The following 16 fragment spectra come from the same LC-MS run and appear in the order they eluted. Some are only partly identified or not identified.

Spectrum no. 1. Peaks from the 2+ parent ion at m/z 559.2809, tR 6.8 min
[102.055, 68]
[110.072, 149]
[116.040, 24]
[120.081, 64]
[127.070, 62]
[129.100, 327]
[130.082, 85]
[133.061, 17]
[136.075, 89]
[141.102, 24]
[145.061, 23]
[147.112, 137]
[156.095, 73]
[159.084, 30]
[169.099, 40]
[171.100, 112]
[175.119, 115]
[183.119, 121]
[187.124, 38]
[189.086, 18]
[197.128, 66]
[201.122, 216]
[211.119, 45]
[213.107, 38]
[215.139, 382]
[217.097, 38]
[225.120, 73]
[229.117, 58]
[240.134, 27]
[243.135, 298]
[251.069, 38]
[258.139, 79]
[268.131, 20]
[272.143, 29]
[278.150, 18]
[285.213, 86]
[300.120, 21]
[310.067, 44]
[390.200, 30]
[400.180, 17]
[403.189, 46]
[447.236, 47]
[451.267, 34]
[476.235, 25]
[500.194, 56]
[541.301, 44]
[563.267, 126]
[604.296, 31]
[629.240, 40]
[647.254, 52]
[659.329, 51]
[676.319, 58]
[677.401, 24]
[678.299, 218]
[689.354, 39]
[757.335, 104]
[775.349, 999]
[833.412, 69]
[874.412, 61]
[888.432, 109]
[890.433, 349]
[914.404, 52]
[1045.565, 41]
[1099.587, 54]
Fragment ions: {"y1": 147.112, "y3": 390.200, "y5": 604.296, "y7": 775.349, "y8": 888.432, "b2": 229.117, "y2-NH3": 258.139, "y7-H2O": 757.335, "a1": 102.055, "a2": 201.122, "int. LGND": 400.180}
Putative IDs:
#1 EVLGNDVDQK isolated at M+1	confident

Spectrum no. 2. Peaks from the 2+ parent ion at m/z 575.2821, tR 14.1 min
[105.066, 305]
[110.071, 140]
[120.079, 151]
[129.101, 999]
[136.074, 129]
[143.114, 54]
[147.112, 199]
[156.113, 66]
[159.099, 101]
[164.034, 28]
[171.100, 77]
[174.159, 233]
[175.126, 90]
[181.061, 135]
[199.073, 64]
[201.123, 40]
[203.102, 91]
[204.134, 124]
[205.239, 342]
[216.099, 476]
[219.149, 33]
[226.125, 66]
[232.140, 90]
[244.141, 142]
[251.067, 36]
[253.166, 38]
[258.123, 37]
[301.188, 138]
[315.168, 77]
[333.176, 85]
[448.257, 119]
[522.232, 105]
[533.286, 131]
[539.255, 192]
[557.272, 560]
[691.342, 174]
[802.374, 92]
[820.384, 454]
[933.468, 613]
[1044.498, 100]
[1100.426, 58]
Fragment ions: {"y1": 147.112, "y3": 301.188, "y4": 448.257, "y6": 691.342, "y7": 820.384, "y8": 933.468, "b2": 216.099, "y1-H2O": 129.101, "y7-H2O": 802.374, "y9-NH3": 1044.498, "b2-NH3": 199.073, "immonium F": 120.079}
Putative IDs:
#1 SQIENEFGPK isolated at M+1	confident

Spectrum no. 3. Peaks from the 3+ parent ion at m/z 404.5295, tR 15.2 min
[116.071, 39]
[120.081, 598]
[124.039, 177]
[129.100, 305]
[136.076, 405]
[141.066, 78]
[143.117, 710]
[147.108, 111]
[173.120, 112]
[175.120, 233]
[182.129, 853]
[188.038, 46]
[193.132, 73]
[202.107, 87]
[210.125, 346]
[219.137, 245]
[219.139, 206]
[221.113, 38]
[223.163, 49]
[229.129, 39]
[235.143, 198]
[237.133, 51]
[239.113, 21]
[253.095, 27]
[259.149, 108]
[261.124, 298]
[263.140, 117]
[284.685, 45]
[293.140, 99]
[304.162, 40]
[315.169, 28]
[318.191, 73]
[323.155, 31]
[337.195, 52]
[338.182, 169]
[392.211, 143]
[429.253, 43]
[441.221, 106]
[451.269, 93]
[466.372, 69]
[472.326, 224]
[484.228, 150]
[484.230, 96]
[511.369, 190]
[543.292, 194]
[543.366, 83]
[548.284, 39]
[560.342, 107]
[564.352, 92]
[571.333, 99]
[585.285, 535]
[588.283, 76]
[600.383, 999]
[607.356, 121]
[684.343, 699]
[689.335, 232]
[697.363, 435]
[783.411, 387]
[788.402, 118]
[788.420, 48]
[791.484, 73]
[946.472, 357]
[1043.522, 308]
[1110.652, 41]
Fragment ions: {"y1": 175.120, "y2": 304.162, "y3": 441.221, "y3^2+": 221.113, "y4": 588.283, "y5": 689.335, "y6": 788.402, "b2-CH4SO": 141.066, "immonium F": 120.081}
Putative IDs:
#1 GM(+15.99)AFVTFHER isolated at M+1	likely

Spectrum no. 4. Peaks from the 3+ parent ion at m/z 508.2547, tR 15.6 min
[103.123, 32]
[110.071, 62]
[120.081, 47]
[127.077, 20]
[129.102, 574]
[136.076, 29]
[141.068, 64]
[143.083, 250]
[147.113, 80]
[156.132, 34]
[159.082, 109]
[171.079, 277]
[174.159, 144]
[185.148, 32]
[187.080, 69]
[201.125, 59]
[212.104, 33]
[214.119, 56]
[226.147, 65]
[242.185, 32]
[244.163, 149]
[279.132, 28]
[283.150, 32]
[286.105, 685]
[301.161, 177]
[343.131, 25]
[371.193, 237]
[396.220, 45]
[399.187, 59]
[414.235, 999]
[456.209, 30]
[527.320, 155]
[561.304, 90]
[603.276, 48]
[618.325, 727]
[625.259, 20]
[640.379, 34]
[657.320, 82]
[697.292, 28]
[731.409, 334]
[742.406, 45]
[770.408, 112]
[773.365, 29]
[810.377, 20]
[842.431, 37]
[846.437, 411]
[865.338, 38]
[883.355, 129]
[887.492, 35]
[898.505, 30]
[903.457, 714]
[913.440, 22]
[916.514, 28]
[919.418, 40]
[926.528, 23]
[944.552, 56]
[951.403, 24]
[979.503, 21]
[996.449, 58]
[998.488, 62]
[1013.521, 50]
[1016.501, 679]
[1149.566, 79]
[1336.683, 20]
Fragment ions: {"y1": 147.113, "y4": 414.235, "y5": 527.320, "y9": 898.505, "y10": 1013.521, "y13": 1336.683, "b6": 625.259, "b9": 883.355, "b10": 996.449, "y1-H2O": 129.102, "b9-H2O": 865.338, "immonium H": 110.071}
Putative IDs:
#1 GEVSHDGSNLIIN(-17.03)GK	likely

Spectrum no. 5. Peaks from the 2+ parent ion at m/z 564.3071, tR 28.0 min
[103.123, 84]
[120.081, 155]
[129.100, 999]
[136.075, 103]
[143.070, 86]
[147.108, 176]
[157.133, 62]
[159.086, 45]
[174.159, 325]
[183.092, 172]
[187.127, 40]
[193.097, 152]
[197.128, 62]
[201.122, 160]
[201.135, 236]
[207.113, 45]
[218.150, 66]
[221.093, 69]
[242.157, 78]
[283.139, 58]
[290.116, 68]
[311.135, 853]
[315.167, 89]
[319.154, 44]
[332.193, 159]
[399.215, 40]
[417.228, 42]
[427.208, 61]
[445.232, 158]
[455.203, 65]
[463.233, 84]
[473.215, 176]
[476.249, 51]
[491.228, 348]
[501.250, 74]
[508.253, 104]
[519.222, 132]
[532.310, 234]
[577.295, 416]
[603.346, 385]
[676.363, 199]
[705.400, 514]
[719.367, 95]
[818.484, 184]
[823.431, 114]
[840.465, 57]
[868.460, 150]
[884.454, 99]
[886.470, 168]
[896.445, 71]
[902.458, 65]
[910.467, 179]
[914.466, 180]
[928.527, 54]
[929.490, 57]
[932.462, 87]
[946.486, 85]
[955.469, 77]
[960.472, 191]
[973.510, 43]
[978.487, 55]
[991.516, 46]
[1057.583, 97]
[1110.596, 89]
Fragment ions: {"y2": 218.150, "y3": 332.193, "y5": 532.310, "y6": 603.346, "b3": 311.135, "b9": 910.467, "y2-NH3": 201.122, "y3-NH3": 315.167, "a3": 283.139}
Putative IDs:
#1 QAQ(-17.03)LTASINAK	unlikely
#2 Q(-17.03)AQLTASINAK	unlikely
Same sequence; the site is what is uncertain.

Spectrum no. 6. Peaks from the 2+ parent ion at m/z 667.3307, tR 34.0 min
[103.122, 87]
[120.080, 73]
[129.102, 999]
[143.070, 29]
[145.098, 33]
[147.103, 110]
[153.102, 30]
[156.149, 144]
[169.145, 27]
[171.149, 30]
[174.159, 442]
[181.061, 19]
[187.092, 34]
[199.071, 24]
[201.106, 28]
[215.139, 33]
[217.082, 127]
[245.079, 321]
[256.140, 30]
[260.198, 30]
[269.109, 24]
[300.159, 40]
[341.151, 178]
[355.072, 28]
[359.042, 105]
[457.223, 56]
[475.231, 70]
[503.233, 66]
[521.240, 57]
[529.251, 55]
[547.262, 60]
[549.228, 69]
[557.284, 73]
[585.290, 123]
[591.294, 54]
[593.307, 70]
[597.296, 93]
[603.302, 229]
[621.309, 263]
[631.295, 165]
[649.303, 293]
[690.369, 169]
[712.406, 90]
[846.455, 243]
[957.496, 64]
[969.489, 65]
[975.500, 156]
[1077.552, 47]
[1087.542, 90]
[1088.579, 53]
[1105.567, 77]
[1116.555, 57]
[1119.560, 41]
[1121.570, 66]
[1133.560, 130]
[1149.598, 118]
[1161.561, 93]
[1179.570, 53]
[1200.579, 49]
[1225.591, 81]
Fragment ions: {"y2": 260.198, "y6": 690.369, "y8": 846.455, "y9": 975.500, "y10": 1088.579, "b2": 245.079, "y1-H2O": 129.102, "y9-H2O": 957.496, "y11-NH3": 1200.579, "a2": 217.082}
Putative IDs:
#1 DELEGVSEDVIK isolated at M+1	probable

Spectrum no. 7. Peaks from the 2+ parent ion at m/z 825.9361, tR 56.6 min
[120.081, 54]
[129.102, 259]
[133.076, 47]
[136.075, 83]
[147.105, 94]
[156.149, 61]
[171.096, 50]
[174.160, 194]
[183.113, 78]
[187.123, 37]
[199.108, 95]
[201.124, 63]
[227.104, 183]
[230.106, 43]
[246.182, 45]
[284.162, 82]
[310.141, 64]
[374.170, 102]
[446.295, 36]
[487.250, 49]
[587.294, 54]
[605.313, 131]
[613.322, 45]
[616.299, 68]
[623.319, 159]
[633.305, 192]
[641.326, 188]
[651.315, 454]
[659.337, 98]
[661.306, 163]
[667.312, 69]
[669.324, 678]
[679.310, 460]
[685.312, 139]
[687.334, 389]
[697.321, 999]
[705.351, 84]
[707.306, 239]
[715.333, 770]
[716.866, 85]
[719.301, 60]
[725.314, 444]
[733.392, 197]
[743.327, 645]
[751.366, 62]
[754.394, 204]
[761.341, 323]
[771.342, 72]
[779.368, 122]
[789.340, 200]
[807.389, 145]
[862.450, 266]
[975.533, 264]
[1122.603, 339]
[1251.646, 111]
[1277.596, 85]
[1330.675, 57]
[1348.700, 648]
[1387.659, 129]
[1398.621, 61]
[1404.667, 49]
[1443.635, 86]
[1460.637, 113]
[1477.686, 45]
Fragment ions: {"y2": 246.182, "y4": 446.295, "y8": 862.450, "y9": 975.533, "y10": 1122.603, "y11": 1251.646, "y12": 1348.700, "b2": 201.124, "y1-H2O": 129.102, "y12-H2O": 1330.675, "y13-NH3^2+": 716.866, "b2-H2O": 183.113, "b3-H2O": 284.162, "immonium F": 120.081}
Putative IDs:
#1 ISTPEFLEASESLVK isolated at M+1	confident

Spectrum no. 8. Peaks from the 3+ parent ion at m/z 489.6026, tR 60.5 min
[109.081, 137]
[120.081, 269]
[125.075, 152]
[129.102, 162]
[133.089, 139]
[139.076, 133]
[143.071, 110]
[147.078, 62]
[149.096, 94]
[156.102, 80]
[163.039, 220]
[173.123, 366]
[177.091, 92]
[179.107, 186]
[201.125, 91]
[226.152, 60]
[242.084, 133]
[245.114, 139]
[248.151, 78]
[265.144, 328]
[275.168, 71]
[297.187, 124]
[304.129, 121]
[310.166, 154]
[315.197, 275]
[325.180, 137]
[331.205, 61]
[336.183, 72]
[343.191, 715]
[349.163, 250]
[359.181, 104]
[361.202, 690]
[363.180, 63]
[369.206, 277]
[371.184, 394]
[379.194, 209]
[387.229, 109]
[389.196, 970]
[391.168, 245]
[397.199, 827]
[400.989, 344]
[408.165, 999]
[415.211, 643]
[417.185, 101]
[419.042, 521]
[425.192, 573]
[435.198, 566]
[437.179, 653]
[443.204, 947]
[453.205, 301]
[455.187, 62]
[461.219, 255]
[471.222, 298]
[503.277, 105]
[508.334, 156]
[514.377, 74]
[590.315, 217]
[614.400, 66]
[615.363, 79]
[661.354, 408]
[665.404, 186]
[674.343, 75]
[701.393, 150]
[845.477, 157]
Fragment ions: {"y2": 275.168, "y4": 503.277, "y5": 590.315, "y6": 661.354, "y8": 845.477, "b2": 201.125, "y1-H2O": 129.102, "b7-H2O": 674.343, "immonium F": 120.081}
Putative IDs:
#1 SLSSFVALASDLQK isolated at M+1	likely

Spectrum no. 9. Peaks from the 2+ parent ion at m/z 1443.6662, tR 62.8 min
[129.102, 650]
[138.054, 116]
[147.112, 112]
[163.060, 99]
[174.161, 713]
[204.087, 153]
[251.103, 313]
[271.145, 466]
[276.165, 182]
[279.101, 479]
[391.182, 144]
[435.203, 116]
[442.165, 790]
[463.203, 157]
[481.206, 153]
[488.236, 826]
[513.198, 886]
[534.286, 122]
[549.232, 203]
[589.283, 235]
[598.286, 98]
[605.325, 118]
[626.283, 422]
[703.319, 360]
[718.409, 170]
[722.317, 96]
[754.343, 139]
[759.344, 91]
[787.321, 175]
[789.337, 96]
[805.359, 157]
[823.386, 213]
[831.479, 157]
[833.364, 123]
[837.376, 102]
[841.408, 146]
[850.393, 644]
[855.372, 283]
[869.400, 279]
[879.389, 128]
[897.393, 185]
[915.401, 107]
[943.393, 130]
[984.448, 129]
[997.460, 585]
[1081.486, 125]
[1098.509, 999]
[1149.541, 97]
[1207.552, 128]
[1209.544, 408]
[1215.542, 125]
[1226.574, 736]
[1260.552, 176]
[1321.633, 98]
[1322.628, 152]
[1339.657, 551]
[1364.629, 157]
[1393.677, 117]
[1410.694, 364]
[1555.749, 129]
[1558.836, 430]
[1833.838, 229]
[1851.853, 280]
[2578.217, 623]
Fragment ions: {"b2": 279.101, "b3": 442.165, "b4": 513.198, "b5": 626.283, "b6": 754.343, "b7": 855.372, "b9": 1149.541, "b11": 1364.629, "b7-H2O": 837.376, "b8-H2O": 984.448, "b23-H2O": 2578.217, "a2": 251.103}
Putative IDs:
#1 DYYALQTFFNTDPTYGSALGIAWASN	possible

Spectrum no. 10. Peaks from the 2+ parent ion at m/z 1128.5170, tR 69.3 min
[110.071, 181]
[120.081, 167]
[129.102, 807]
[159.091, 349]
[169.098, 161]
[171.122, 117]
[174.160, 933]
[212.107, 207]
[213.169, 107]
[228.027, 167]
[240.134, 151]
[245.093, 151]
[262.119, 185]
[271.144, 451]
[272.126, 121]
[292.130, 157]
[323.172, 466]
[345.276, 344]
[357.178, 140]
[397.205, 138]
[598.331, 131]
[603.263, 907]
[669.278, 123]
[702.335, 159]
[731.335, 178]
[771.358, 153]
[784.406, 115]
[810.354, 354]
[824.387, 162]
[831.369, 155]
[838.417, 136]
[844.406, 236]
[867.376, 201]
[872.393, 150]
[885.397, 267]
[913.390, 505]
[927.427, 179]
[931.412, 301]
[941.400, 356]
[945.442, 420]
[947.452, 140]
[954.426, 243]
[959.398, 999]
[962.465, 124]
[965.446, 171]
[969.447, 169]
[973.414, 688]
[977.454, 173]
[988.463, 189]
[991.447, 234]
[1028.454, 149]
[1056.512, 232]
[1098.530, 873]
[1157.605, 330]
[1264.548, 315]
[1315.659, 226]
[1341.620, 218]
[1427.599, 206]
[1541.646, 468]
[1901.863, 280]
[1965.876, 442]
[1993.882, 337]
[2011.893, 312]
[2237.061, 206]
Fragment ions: {"y5": 603.263, "y6": 702.335, "y7": 831.369, "y10": 1098.530, "y12": 1341.620, "y16": 1965.876, "b17": 1993.882, "y1-H2O": 129.102, "y8-NH3": 927.427, "b3-H2O": 272.126, "int. PGLE": 397.205, "immonium F": 120.081, "immonium W": 159.091}
Putative IDs:
#1 STTFQWYGWPGLEVPDEDK isolated at M+1	likely

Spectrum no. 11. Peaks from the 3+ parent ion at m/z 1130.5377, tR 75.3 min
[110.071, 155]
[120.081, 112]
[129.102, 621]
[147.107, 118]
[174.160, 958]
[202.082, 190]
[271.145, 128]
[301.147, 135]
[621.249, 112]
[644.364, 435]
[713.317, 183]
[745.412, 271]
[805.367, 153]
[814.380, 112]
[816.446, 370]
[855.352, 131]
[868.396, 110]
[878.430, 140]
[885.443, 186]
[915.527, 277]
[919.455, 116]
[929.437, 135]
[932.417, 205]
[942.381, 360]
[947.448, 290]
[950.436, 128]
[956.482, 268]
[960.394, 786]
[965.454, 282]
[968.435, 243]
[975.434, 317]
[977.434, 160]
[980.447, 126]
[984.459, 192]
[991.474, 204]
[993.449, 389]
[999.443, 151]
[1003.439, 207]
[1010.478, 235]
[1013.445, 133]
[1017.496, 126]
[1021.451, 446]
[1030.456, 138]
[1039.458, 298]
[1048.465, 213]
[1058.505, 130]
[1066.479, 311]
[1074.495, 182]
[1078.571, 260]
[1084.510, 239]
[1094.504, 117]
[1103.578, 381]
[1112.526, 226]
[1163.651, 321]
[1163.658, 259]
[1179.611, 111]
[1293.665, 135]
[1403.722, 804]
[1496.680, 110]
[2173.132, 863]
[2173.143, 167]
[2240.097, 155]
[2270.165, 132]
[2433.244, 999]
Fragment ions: {"y6": 644.364, "y7": 745.412, "y8": 816.446, "y9": 915.527, "y10": 1078.571, "y11": 1179.611, "y12": 1293.665, "b6": 621.249, "b8": 855.352, "b9": 968.435, "b15": 1496.680, "y1-H2O": 129.102, "b9-H2O": 950.436}
Putative IDs:
#1 YGDDGIYALVDEGGAISAISENTYVATPVTAEK	probable

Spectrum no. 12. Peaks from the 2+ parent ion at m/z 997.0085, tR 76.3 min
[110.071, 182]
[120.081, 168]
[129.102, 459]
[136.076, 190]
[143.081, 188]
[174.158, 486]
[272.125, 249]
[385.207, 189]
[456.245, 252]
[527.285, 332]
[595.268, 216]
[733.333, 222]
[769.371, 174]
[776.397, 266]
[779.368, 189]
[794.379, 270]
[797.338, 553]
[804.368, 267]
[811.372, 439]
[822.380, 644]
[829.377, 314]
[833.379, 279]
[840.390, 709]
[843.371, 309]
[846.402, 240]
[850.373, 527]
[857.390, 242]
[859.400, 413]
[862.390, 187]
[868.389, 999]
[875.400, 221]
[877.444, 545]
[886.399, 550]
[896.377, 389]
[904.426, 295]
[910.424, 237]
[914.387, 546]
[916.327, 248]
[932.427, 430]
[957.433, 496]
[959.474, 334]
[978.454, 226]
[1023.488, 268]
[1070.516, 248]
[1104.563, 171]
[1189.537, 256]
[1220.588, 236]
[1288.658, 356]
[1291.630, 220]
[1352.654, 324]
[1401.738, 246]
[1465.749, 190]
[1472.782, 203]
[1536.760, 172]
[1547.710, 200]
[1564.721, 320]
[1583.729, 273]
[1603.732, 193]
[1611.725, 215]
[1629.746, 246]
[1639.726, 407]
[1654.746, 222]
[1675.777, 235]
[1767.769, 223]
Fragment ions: {"y4": 595.268, "y6": 797.338, "y7": 910.424, "y8": 1023.488, "y11": 1352.654, "y12": 1465.749, "y13": 1536.760, "b2": 143.081, "b3": 272.125, "b4": 385.207, "b5": 456.245, "b6": 527.285, "y6-CH4SO": 733.333, "y10-NH3": 1220.588, "y11-CH4SO": 1288.658, "y12-CH4SO": 1401.738, "y13-CH4SO": 1472.782}
Putative IDs:
#1 AAELAAIDTLLISDSWM(+15.99)R isolated at M+1	probable
#2 AAELAAIDTLLISDSW(+15.99)MR isolated at M+1	unlikely
Same sequence; the site is what is uncertain.

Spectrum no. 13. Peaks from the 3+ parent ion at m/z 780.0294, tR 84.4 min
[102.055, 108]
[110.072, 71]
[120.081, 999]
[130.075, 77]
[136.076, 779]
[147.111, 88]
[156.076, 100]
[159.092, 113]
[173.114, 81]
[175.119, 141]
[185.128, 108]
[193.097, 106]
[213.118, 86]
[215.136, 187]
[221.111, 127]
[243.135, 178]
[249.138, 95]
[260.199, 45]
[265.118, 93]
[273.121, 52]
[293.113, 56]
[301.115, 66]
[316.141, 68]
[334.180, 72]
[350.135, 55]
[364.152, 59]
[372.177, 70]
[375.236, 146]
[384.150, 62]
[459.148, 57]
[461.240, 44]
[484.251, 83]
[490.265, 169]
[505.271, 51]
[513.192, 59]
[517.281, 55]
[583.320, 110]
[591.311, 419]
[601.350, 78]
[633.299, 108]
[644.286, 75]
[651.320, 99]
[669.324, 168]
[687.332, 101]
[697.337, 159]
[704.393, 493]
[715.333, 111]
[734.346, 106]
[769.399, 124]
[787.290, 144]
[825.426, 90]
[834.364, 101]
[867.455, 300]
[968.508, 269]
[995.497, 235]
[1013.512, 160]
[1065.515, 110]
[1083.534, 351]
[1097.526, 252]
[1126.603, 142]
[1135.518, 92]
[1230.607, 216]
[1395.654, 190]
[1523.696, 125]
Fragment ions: {"y1": 175.119, "y3": 375.236, "y4": 490.265, "y5": 591.311, "y6": 704.393, "y7": 867.455, "y8": 968.508, "y9": 1083.534, "y10": 1230.607, "b2": 243.135, "b3": 372.177, "y9-H2O": 1065.515, "int. TY": 265.118, "int. TFD": 364.152, "immonium E": 102.055, "immonium F": 120.081, "immonium Y": 136.076}
Putative IDs:
#1 LEEFDEAATTFDTYLTDLSR isolated at M+1	confident

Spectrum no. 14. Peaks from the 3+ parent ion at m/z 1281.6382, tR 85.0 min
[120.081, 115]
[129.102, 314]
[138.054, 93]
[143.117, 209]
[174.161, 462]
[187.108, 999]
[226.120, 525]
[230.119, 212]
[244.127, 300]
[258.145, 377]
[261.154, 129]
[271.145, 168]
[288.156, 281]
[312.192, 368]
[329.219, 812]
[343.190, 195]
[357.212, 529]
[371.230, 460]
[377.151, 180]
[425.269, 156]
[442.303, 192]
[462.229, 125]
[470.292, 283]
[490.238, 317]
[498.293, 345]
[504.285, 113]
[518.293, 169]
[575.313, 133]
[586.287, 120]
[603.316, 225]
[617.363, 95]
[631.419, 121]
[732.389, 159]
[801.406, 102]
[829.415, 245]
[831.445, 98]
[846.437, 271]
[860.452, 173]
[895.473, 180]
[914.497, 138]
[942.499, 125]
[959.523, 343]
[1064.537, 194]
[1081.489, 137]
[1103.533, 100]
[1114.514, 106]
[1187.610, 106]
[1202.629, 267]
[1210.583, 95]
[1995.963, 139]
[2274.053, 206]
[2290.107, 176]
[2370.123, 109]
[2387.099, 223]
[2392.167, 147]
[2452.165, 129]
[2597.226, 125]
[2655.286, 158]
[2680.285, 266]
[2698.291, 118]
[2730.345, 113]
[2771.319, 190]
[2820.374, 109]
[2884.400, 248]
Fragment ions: {"y3": 288.156, "y5": 498.293, "y8": 895.473, "y11": 1202.629, "y19^2+": 1064.537, "y21": 2392.167, "y24": 2771.319, "y25": 2884.400, "b2": 187.108, "b3": 244.127, "b4": 357.212, "b5": 470.292, "b6": 617.363, "b7": 732.389, "b8": 846.437, "b9": 959.523, "b11": 1187.610, "y20-NH3": 2274.053, "y25-CH4SO": 2820.374, "b3-H2O": 226.120, "b8-NH3": 829.415, "b9-NH3": 942.499, "a4": 329.219, "a5": 442.303, "int. SGI": 258.145, "int. PLT": 312.192, "int. SGIL": 371.230, "immonium F": 120.081}
Putative IDs:
#1 VSGILFDNIIDYTTYFGTNTEYIHGIHM(+15.99)LPLTPA	probable

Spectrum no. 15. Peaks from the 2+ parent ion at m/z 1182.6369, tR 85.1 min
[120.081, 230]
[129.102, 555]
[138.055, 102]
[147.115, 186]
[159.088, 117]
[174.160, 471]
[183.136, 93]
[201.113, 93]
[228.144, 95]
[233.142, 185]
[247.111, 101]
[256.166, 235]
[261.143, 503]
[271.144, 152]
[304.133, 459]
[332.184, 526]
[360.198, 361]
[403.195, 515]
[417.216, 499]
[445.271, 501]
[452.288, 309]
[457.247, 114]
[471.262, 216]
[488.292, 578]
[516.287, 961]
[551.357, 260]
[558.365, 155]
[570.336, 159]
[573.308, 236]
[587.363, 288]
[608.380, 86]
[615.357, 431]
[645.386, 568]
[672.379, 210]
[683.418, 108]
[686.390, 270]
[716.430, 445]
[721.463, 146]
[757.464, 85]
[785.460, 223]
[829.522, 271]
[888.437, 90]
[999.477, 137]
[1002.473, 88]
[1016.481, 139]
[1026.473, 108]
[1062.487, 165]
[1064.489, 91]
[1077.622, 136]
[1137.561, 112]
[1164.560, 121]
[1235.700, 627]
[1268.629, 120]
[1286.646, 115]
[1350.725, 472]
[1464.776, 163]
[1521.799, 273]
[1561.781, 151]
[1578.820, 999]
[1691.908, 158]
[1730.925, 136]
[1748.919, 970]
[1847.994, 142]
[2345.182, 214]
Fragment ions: {"y1": 147.115, "y4": 445.271, "y5": 558.365, "y6": 645.386, "y7": 716.430, "y8": 829.522, "y10": 1077.622, "y12": 1235.700, "y13": 1350.725, "y14": 1464.776, "y15": 1521.799, "y16": 1578.820, "y17": 1691.908, "y18": 1748.919, "y19": 1847.994, "b3": 256.166, "b4": 403.195, "b5": 516.287, "b6": 615.357, "b7": 672.379, "b8": 785.460, "b14": 1286.646, "y16-NH3": 1561.781, "y18-H2O": 1730.925, "b5-CH4SO": 452.288, "b6-CH4SO": 551.357, "b7-CH4SO": 608.380, "b8-CH4SO": 721.463, "b14-H2O": 1268.629, "a2": 129.102, "a5": 488.292, "a6": 587.363, "a8": 757.464, "int. VM(+15.99)": 247.111, "int. GVM(+15.99)": 304.133, "int. VM(+15.99)L": 360.198, "int. GVM(+15.99)L": 417.216, "immonium F": 120.081}
Putative IDs:
#1 VGVM(+15.99)LVGLGGNN(+0.98)GTTFLASILANK isolated at M+1	probable

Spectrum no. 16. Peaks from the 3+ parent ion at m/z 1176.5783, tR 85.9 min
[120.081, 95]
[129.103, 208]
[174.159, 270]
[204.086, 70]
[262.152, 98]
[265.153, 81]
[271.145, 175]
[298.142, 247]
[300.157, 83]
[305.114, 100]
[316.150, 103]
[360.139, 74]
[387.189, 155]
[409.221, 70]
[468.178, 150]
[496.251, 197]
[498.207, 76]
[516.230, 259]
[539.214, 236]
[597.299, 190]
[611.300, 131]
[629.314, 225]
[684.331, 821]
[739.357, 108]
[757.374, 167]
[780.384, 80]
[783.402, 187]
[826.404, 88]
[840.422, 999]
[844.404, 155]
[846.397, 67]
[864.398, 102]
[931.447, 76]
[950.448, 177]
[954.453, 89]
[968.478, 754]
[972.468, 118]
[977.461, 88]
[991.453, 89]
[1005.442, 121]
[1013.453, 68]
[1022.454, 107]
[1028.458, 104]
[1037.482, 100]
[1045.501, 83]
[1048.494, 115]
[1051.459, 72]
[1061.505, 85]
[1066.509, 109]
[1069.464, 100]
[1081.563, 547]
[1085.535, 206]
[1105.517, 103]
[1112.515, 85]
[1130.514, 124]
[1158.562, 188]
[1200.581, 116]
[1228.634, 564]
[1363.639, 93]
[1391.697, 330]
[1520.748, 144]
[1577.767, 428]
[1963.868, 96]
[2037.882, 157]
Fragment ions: {"y2": 262.152, "y3": 409.221, "y4": 496.251, "y5": 597.299, "y6": 684.331, "y7": 783.402, "y8": 840.422, "y9": 968.478, "y10": 1081.563, "y11": 1228.634, "y12": 1391.697, "y13": 1520.748, "b3": 316.150, "b4": 387.189, "b5": 516.230, "b6": 629.314, "b7": 757.374, "b8": 844.404, "b9": 972.468, "b11": 1200.581, "b12": 1363.639, "b14": 1577.767, "y14-H2O^2+": 780.384, "b3-H2O": 298.142, "b6-H2O": 611.300, "b7-H2O": 739.357, "b8-H2O": 826.404, "b9-H2O": 954.453, "int. VAE": 300.157, "int. TEE": 360.139, "immonium F": 120.081}
Putative IDs:
#1 DTVAELQSQLDYLTEELGEYFIQGVSTSFSR isolated at M+2	probable

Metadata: The proteins had been digested by trypsin.